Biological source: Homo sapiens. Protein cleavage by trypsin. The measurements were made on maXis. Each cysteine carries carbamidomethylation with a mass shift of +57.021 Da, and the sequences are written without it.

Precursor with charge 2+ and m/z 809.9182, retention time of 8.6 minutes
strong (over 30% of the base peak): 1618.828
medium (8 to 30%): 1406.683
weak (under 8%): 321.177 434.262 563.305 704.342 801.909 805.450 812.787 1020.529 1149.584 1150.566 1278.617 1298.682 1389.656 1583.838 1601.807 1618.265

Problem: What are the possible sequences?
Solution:
1. VLQEESQNKEISSK | 0.99

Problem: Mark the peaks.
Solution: y3 321.177, y4 434.262, y5 563.305, y7 805.450, y9 1020.529, y10 1149.584, y11 1278.617, y12 1406.683, b11 1298.682, y12-17 1389.656, prec 1618.828

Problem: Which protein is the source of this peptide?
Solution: Spectrin alpha chain, erythrocytic 1 (SPTA1, P02549), residues 1889 to 1902.

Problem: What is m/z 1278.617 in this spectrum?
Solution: For m/z 1278.617, the assignment is y11: the last 11 residues (EESQNKEISSK), charge 1+.